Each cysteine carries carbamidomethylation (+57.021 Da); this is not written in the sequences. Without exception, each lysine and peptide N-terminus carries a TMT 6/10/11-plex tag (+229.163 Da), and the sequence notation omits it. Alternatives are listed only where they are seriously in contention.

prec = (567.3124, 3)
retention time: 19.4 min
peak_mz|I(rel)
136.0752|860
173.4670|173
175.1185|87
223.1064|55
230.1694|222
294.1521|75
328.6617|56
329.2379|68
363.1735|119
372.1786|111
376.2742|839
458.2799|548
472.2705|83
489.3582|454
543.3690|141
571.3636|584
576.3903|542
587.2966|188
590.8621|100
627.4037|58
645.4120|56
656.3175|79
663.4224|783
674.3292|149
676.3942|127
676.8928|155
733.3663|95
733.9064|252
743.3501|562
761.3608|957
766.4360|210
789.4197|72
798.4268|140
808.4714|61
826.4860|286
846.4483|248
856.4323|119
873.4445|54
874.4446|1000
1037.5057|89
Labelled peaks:
ion	m/z
y1	376.2742
y2	489.3582
y3	576.3903
y4	663.4224
y5	826.4860
b2	472.2705
b3	587.2966
b4	674.3292
b5	761.3608
b6	874.4446
b7	1037.5057
y4-H2O	645.4120
y5-H2O	808.4714
b4-H2O	656.3175
b5-H2O	743.3501
b6-H2O	856.4323
a5	733.3663
a6	846.4483
immonium Y	136.0752
tag ion	230.1694
Candidate: NQDSSLYSSIK
Confidence: 0.99
Mods: only the fixed ones | Theoretical neutral mass: 1698.9194 Da | Error: -2.4 ppm | Explained intensity: 71% | Backbone bonds with an ion: 9 of 10 | Protein: Mitochondrial inner membrane protein oxa1-like protein (CTHT_0069130, G0SH89) | Residues: 474-484 | Organism: Chaetomium thermophilum | Precursor neutral mass: 1698.915 Da | Residues the ladder does not order: N1-Q2

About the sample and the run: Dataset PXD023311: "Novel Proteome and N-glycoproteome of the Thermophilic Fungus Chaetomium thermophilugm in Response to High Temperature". The origin of the sample is Thermochaetoides thermophila. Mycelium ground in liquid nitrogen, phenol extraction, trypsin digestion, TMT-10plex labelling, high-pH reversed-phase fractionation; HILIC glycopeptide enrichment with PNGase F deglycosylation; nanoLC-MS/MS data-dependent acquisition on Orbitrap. Experimental condition: strain: CGMCC 3.17990; material: mycelium; medium: CCM medium; time: 3 days growth; temperature: 30, 50 and 55 °C mixed in one TMT set; fraction: 4. Protein cleavage by trypsin. Instrument: Q Exactive Plus; fragmentation: HCD.